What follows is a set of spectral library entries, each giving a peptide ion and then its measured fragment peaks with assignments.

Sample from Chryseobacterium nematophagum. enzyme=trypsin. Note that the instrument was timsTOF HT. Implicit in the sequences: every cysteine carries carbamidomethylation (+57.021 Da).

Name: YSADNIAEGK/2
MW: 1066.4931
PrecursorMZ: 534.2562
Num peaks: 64
223.109 16 a2
226.085 8
230.073 7
276.172 6
315.166 8 y3-H2O
333.169 7
333.178 7 y3
351.168 7
390.197 6
404.213 46 y4
409.704 7
411.196 8
414.193 12
428.217 8 int(NIAE)
437.168 20 b4
437.218 8
440.217 8
446.230 8
447.221 8
455.205 8
469.751 7
469.761 7
473.735 6
481.230 8
484.192 7
484.239 10
485.228 8
489.279 13
498.238 8
517.300 9 y5
525.255 10 precursor-H2O++
525.273 8
544.242 7
557.290 8
568.276 19
593.267 7
610.295 16
614.293 17
618.323 29
625.293 7
631.342 53 y6
681.355 29
702.313 11
704.366 14
729.344 9 y7-NH3
746.356 12
746.368 100 y7
747.353 26
783.378 12
801.378 8
808.448 7
810.398 27
810.418 7
817.401 90 y8
818.426 28
864.372 7 b8
869.433 38
869.451 7
870.415 14
874.505 7
878.401 34
886.426 24 y9-H2O
904.432 68
904.440 90 y9
Probability: 99%

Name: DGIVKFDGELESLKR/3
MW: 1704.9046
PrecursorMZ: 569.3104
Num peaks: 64
286.138 7 b3
366.185 4
373.237 5 y6++
373.734 5
433.220 5
434.167 4
455.254 4
503.332 31 y4
520.288 5
531.300 11
538.255 5
546.271 4
546.734 5
547.264 12
547.293 16
548.313 4
549.309 6
557.634 4
559.279 5
564.290 13
576.239 10
577.263 6
598.334 7
614.361 8 y5-H2O
632.375 66 y5
647.333 13
647.363 4
660.372 8 b6
661.325 7
676.328 9
702.290 6
702.390 4 y12-NH3++
704.402 7
706.392 4
710.885 10 y12++
710.906 6
711.397 15
722.335 4
729.864 5
745.459 30 y6
747.470 4
754.377 4
775.394 5 b7
791.427 4
800.363 15
819.382 4
823.427 5
832.421 8 b8
913.382 4
913.433 4
931.522 13 y8
961.471 20 b9
962.456 7
1042.433 6
1047.548 4
1074.554 4 b10
1158.587 5
1193.623 31 y10
1303.710 6 y11-H2O
1304.690 4 y11-NH3
1321.714 54 y11
1449.712 5
1687.891 17
1705.917 100 precursor
Probability: 99%